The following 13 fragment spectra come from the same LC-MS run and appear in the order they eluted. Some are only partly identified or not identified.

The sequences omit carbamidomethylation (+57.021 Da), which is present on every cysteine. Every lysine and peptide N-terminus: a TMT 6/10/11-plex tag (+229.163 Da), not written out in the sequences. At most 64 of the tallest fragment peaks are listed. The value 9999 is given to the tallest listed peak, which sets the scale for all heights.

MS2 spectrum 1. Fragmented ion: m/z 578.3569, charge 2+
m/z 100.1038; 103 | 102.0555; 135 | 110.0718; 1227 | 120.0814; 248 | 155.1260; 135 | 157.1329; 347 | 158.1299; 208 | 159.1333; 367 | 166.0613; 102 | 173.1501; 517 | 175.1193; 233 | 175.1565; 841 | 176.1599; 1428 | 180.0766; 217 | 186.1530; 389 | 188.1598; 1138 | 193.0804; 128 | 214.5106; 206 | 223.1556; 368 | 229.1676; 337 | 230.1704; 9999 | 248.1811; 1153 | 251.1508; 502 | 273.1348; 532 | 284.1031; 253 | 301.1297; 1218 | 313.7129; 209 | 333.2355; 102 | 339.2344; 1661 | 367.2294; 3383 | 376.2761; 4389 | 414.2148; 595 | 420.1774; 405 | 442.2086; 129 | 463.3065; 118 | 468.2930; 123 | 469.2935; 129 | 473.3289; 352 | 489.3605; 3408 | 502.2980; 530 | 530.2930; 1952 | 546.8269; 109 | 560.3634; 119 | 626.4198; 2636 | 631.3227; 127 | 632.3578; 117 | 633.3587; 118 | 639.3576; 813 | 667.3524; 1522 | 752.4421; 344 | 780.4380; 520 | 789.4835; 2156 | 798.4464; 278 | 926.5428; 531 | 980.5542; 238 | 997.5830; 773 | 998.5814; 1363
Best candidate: no peptide assigned
Observed mass: 1154.699 Da

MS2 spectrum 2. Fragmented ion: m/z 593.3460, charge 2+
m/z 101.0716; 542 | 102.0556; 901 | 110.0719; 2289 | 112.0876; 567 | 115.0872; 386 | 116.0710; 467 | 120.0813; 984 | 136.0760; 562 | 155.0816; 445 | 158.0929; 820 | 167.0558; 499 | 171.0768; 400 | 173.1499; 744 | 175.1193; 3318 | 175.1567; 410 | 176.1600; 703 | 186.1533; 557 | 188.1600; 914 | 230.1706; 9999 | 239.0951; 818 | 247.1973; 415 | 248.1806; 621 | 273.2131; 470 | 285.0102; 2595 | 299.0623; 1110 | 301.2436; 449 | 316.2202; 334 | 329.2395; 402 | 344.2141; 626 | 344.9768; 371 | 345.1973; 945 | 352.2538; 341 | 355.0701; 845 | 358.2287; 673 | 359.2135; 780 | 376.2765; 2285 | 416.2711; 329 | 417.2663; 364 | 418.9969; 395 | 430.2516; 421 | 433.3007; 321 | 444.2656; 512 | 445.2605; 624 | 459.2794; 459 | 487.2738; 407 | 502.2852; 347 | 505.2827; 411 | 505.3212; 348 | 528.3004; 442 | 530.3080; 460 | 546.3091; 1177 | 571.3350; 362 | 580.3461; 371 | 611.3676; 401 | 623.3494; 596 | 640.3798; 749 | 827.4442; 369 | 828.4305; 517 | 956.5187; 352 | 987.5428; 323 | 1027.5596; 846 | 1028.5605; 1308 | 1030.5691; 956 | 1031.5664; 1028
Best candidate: NTTPPSLAR - likely, 65%
Observed mass: 1184.677 Da
Fragment ions:
112.0876 Imm-R-NH3
158.0929 y1-NH3
175.1193 y1
230.1706 tag ion
316.2202 a1
344.2141 b1
417.2663 a2
445.2605 b2
528.3004 b3-H2O
546.3091 b3
623.3494 y6-NH3
640.3798 y6
827.4442 b6

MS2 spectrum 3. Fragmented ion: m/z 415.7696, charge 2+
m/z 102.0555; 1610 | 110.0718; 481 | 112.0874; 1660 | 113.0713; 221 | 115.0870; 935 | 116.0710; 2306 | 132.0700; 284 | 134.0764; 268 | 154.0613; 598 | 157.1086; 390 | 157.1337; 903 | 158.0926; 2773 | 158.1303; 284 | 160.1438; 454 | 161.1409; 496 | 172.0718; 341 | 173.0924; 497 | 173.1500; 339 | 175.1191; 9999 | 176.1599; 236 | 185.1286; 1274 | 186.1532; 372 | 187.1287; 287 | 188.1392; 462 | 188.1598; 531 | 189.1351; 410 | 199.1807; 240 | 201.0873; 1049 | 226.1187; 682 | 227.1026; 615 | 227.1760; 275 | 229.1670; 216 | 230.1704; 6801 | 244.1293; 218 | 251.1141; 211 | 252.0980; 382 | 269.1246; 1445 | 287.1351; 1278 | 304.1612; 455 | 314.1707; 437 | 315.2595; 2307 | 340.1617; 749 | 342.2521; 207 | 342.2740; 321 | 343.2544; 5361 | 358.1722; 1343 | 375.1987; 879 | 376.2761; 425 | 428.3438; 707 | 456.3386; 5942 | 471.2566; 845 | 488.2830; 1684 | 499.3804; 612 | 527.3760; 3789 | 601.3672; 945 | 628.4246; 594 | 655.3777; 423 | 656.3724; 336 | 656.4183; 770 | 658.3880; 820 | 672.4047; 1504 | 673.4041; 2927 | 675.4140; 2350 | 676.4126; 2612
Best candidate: unknown
Observed mass: 829.525 Da

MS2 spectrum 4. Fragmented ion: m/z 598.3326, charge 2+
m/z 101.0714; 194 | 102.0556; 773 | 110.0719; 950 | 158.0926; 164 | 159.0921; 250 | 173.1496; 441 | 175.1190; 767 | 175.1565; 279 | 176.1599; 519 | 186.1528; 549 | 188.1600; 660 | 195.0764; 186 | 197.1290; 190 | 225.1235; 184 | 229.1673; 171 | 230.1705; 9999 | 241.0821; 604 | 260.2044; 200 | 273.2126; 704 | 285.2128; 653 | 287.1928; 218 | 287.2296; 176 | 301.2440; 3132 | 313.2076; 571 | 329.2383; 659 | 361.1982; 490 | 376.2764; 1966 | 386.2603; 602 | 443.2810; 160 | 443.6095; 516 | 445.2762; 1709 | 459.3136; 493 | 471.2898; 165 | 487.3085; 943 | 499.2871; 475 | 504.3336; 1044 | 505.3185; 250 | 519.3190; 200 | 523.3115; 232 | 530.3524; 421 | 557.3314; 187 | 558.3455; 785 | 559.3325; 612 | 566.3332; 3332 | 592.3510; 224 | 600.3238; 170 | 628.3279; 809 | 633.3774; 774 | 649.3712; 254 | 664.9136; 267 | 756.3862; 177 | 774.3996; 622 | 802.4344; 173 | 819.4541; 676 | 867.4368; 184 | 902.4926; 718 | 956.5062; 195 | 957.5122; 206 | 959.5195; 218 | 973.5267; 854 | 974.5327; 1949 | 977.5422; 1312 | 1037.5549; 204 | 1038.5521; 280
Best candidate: no peptide assigned
Observed mass: 1194.651 Da

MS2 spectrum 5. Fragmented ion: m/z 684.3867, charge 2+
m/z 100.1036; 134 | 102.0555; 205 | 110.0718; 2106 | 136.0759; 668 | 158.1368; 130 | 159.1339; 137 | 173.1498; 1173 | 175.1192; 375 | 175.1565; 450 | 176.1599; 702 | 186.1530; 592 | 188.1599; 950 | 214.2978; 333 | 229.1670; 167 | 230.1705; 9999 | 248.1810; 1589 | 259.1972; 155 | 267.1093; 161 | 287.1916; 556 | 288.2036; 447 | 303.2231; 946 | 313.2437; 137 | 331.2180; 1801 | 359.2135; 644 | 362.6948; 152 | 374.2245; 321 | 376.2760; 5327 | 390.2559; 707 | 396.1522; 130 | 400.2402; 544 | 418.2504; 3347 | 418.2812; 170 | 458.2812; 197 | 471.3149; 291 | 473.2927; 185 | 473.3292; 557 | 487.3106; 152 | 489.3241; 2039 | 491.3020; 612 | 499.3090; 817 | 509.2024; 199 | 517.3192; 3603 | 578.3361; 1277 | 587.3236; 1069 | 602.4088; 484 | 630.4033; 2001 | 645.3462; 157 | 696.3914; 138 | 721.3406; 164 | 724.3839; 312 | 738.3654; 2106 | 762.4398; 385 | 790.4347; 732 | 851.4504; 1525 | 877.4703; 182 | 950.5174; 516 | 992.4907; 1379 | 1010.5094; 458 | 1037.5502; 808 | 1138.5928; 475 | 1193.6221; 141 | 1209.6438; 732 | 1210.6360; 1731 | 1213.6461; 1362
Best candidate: none found
Observed mass: 1366.759 Da

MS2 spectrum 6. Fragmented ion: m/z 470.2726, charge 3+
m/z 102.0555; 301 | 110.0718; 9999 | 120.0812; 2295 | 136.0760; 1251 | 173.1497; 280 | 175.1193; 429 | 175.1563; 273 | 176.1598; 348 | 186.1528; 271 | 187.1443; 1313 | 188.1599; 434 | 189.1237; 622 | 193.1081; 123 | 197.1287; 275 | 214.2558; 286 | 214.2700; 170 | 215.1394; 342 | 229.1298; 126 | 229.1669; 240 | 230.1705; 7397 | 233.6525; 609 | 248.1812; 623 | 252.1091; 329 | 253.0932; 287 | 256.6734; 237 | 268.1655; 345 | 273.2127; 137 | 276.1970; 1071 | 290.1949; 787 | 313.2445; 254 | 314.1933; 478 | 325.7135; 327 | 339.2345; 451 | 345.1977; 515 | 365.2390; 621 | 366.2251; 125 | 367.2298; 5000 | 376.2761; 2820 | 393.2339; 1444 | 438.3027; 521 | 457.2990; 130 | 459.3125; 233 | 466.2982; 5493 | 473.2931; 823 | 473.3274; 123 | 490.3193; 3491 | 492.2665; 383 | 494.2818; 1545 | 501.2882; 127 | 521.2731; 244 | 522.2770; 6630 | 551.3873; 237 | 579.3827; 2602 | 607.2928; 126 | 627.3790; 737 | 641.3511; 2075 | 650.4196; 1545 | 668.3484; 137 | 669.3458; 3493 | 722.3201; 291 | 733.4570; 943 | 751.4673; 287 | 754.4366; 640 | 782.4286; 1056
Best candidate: YEFLHNK - likely, 80%
Observed mass: 1407.796 Da
Fragment ions:
102.0555 Imm-E
110.0718 Imm-H
120.0812 Imm-F
136.0760 Imm-Y
230.1705 tag ion
252.1091 int(HN)
314.1933 y3++
365.2390 a1
376.2761 y1
393.2339 b1
473.2931 y2-NH3
490.3193 y2
494.2818 a2
522.2770 b2
627.3790 y3
641.3511 a3
669.3458 b3
754.4366 a4
782.4286 b4

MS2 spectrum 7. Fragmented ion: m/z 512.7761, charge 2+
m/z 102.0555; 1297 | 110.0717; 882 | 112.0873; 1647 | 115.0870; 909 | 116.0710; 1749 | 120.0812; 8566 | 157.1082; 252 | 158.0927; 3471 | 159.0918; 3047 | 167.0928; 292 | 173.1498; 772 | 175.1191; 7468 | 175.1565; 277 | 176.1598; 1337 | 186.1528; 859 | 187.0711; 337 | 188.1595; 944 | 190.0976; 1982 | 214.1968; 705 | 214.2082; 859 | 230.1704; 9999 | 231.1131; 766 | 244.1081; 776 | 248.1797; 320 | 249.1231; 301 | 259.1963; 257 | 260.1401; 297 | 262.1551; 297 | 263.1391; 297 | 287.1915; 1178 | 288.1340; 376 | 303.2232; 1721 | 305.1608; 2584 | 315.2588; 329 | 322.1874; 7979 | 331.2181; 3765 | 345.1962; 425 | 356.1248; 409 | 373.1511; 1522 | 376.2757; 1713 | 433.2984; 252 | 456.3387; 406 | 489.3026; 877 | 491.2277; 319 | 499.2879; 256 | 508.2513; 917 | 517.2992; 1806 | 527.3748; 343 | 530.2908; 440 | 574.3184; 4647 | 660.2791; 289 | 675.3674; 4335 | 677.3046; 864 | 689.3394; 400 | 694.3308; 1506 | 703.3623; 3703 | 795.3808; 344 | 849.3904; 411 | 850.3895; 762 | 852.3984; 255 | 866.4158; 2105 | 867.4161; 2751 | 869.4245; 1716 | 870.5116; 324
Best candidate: not identified
Observed mass: 1023.538 Da

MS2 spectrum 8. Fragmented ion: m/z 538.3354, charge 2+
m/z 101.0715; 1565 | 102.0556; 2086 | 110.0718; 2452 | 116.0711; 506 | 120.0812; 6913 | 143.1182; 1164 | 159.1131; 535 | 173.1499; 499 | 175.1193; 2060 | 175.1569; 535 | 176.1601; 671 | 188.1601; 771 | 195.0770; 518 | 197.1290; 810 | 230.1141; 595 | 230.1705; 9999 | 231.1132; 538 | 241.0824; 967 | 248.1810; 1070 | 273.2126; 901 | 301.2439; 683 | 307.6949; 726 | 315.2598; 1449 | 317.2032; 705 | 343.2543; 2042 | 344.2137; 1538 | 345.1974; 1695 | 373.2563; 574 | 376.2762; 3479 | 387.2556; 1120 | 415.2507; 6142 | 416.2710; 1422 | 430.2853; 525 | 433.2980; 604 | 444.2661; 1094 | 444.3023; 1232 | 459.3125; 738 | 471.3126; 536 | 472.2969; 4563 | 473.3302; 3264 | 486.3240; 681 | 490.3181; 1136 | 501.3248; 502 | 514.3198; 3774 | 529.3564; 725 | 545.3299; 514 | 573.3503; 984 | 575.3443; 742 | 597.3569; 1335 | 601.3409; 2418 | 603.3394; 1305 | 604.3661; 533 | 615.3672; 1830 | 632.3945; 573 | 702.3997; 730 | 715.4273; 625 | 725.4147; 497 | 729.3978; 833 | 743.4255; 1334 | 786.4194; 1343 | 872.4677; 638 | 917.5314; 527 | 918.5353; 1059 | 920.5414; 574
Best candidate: not identified
Observed mass: 1074.656 Da

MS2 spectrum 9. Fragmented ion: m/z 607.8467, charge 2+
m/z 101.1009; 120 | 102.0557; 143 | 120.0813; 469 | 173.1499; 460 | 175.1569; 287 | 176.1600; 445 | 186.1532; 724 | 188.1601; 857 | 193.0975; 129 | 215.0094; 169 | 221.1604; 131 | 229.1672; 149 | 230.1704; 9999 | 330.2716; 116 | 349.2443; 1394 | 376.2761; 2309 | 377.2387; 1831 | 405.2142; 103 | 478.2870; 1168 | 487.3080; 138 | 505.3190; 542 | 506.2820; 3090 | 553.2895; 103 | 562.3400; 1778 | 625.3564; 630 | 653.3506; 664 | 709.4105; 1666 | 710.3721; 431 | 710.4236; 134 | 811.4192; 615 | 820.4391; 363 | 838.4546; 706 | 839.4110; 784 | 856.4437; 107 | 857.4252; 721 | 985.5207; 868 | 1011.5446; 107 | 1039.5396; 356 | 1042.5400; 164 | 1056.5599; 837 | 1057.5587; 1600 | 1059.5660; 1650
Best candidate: no peptide assigned
Observed mass: 1213.679 Da

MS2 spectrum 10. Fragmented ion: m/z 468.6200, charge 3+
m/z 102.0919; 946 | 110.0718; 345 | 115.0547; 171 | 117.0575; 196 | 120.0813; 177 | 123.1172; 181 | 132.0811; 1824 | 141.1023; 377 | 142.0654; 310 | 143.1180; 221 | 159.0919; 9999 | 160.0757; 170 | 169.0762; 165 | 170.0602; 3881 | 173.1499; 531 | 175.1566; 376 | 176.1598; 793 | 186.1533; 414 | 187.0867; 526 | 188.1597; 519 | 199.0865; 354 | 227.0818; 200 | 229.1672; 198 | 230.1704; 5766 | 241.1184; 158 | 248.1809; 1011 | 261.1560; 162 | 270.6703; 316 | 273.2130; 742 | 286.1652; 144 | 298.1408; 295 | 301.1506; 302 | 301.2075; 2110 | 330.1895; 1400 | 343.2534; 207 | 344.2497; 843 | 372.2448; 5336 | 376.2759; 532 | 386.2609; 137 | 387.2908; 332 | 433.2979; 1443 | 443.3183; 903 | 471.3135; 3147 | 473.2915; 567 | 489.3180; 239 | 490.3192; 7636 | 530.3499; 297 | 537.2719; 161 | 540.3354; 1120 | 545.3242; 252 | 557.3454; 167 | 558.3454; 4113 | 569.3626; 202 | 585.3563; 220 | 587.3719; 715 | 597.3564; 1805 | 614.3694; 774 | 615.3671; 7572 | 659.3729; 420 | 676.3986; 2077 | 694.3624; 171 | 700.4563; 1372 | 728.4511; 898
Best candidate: unassigned
Observed mass: 1402.838 Da

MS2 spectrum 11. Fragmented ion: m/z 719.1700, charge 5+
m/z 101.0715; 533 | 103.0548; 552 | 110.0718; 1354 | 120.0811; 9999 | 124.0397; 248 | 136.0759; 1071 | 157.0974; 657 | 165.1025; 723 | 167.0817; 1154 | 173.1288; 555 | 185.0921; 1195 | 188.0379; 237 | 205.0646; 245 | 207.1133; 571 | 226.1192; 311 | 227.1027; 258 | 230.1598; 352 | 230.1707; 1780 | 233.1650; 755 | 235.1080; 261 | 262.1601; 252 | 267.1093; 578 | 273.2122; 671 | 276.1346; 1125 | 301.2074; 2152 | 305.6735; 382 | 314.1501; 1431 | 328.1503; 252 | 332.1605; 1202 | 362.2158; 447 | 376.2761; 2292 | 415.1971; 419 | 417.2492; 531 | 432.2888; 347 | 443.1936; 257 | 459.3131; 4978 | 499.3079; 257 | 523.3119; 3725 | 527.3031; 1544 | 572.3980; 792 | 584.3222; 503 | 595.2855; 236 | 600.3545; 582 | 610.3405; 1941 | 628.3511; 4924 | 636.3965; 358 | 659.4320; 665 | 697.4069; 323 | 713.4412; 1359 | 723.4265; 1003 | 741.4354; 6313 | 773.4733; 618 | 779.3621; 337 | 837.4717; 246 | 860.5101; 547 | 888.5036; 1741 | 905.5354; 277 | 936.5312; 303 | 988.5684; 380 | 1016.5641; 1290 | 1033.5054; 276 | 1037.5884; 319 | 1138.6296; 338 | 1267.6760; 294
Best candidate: no reliable match
Observed mass: 3590.814 Da

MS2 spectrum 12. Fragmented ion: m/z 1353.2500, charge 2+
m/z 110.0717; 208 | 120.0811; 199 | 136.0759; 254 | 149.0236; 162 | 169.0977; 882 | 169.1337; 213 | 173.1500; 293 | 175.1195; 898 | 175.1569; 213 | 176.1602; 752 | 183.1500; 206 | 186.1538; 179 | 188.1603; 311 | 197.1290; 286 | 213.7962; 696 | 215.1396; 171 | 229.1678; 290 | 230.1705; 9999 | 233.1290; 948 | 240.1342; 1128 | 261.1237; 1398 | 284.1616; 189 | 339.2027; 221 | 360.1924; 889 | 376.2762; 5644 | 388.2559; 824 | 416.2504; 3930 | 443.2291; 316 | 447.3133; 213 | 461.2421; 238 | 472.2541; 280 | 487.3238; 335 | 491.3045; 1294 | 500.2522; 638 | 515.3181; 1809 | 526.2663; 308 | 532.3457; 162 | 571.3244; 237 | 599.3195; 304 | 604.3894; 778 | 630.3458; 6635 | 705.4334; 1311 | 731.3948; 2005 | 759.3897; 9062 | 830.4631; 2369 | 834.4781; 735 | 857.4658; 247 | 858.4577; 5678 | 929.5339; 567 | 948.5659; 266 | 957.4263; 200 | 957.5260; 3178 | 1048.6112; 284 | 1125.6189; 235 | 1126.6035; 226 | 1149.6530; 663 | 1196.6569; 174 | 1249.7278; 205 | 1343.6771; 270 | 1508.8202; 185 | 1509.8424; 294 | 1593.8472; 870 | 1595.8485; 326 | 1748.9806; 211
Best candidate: WVDEVVPAAPYVTTLETLDK via the M+1 peak - very likely, 90%
Theoretical neutral mass: 2703.4777 Da | Observed mass: 2704.485 Da (M+1 peak)
Fragment ions:
136.0759 Imm-Y
169.0977 int(PA)
169.1337 int(VP-CO)
197.1290 int(VP)
215.1396 int(TL)
230.1705 tag ion
233.1290 int(PY-CO)
240.1342 int(PAA)
261.1237 int(PY)
339.2027 int(VPAA)
360.1924 int(PYV)
376.2762 y1
388.2559 a1
416.2504 b1
461.2421 int(PYVT)
487.3238 a2
491.3045 y2
500.2522 int(PAAPY)
515.3181 b2
599.3195 int(PAAPYV)
604.3894 y3
630.3458 b3
705.4334 y4
731.3948 a4
759.3897 b4
830.4631 a5
834.4781 y5
858.4577 b5
929.5339 a6
957.5260 b6
1048.6112 y7
1125.6189 b8
1149.6530 y8
1196.6569 b9

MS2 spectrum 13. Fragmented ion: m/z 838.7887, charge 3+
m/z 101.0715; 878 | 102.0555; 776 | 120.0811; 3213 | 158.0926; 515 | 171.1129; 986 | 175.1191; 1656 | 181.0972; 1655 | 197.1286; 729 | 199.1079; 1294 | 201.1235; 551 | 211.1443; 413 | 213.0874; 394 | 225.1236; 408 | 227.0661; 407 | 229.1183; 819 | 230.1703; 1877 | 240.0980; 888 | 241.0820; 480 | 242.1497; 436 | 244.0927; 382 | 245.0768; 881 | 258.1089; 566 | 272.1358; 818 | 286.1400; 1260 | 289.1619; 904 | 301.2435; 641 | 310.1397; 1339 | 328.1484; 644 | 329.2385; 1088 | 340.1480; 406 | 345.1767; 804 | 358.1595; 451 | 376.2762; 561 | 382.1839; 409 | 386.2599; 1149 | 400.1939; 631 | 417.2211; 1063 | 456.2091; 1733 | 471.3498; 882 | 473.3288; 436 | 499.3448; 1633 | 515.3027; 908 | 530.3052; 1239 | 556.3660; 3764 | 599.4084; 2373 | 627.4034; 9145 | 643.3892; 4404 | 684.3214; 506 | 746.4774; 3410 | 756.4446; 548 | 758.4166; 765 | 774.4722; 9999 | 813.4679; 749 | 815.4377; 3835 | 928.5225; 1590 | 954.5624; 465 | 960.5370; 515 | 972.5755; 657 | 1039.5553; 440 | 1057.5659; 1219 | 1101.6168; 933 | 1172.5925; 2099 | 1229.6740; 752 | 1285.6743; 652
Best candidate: none found
Observed mass: 2513.344 Da

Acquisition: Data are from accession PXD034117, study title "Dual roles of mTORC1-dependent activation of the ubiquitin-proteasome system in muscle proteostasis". The specimen is from Mus musculus. Gastrocnemius or tibialis anterior lysed in SDC, trypsin digested, TMT 10-plex labeled, high-pH fractionated into 12 fractions; nanoLC (EASY-nLC 1000, C18, 90 min gradient) on Q Exactive HF, HCD. The sample: material: skeletal muscle. Cleavage enzyme: trypsin. Instrument | Q Exactive HF.